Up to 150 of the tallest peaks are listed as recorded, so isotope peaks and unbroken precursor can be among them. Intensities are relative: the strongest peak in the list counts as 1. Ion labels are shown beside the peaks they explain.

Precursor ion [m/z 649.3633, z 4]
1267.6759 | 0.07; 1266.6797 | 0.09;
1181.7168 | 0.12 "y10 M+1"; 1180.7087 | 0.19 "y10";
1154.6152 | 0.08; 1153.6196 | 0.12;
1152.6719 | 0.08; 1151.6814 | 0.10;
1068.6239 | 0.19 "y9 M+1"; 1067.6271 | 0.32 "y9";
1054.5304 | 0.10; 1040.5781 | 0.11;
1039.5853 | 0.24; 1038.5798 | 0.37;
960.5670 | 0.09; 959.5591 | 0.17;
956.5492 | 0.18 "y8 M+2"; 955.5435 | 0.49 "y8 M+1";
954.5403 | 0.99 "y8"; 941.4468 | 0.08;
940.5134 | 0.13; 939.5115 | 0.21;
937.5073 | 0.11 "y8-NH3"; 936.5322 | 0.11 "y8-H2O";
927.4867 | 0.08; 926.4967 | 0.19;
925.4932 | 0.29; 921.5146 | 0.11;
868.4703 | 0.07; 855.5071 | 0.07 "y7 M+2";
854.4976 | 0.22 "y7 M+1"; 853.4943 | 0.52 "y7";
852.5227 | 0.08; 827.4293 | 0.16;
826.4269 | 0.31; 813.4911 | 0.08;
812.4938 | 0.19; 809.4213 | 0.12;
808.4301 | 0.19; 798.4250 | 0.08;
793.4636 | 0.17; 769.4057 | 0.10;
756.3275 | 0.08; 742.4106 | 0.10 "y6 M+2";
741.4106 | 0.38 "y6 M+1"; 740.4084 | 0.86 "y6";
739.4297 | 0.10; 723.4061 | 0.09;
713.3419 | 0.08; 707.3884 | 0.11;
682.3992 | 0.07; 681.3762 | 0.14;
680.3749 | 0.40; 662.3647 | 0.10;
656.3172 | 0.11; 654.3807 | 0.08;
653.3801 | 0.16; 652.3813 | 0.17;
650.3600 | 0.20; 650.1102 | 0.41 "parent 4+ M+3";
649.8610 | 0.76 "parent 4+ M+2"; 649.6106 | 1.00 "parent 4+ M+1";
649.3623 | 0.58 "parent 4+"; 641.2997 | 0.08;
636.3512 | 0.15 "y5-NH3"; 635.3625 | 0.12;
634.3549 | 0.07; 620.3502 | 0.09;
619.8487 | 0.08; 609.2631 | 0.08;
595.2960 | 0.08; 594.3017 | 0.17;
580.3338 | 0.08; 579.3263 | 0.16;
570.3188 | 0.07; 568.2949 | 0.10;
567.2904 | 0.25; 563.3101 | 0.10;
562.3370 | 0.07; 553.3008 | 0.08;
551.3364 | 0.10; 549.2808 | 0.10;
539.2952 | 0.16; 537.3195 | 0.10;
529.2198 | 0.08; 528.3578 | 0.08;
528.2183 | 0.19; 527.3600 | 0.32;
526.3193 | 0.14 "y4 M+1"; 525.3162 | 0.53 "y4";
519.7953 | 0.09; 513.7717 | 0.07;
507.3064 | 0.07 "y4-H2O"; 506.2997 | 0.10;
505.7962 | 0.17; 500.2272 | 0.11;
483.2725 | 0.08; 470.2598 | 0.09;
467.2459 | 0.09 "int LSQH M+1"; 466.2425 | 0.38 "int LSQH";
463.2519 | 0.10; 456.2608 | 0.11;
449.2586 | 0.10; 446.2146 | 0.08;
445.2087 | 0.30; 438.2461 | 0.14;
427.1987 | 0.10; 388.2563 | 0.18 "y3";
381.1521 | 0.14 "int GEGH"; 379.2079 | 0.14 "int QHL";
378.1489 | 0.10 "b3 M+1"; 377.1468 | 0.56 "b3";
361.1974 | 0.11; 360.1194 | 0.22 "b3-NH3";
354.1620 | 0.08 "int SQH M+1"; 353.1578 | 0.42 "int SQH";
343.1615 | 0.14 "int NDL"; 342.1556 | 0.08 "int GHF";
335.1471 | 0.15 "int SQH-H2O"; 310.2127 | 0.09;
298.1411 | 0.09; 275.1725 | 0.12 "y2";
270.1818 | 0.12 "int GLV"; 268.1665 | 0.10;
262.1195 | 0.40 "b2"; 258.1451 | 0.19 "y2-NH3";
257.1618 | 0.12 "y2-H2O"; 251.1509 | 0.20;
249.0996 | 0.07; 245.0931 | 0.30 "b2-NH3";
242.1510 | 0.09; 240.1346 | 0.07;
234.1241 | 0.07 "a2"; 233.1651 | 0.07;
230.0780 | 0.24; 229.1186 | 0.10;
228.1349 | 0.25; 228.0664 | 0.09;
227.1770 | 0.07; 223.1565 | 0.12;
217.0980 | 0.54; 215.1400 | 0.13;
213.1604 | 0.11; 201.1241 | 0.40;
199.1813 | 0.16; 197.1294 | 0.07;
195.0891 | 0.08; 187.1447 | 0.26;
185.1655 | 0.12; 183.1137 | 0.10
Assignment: FNDLGEGHFKGLVLITLSQHLQK (high, 90%)
Mods: none | Monoisotopic mass: 2593.4017 Da | Mass error: +8.6 ppm | Backbone bonds with an ion: 10 of 22 | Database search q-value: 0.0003 | Source protein: Albumin (ALB, Q6WDN9) | Location: 35-57 | Organism: Cavia porcellus | Order taken from the database: F1-N2, L4-V13, S18-Q19, Q22-K23

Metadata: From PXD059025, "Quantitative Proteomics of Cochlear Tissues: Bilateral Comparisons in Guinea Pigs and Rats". Organisms in this study: Rattus norvegicus and Cavia porcellus. Recorded for this sample: run type: fraction series; material: cochlea (whole tissue); health: healthy; extract: SDS-PAGE in-gel trypsin digest; fraction: gel slice 4. Digestion of the proteins employed trypsin. Acquired on Q Exactive with HCD.